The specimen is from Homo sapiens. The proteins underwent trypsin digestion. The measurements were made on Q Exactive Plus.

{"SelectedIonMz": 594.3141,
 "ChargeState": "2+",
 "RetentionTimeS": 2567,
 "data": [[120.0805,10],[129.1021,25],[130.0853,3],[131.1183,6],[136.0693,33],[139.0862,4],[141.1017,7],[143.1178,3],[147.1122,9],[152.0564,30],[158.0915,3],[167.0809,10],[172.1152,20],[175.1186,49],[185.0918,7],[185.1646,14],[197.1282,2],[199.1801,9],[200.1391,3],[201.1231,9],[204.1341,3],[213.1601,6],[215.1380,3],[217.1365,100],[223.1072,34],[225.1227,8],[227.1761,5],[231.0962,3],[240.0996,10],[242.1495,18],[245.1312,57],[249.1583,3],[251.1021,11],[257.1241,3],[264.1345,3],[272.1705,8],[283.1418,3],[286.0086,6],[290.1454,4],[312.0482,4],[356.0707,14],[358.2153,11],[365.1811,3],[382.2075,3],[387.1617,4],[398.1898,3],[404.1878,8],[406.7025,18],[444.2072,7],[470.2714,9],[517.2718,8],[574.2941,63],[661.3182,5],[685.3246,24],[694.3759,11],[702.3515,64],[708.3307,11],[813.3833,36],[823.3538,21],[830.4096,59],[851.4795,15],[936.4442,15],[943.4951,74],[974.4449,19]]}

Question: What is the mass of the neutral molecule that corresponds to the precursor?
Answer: Result 1186.614 Da; calc: (m/z − 1.00728) × 2.

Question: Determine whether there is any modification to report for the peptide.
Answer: No, none to report.

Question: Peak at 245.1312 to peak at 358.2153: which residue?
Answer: It works out to 113.0841, which fits leucine or isoleucine (L/I) (residue mass 113.0841).

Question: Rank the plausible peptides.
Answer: {"MLLQQGLNDR": "99%"}

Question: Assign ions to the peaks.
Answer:
- y1-NH3, 158.0915
- y1, 175.1186
- int. LL-CO, 199.1801
- a2, 217.1365
- int. LL, 227.1761
- int. LQ, 242.1495
- b2, 245.1312
- int. QQ, 257.1241
- y2, 290.1454
- b3, 358.2153
- y3-NH3, 387.1617
- y3, 404.1878
- y7-H2O++, 406.7025
- y4, 517.2718
- y5, 574.2941
- y6-NH3, 685.3246
- y6, 702.3515
- y7-NH3, 813.3833
- y7, 830.4096
- y8, 943.4951

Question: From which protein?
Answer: Condensin complex subunit 3 (NCAPG, Q9BPX3), residues 248 to 257.

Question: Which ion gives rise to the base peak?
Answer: m/z 217.1365 is labelled a2, which refers to the first 2 residues (ML), charge 1+, minus CO.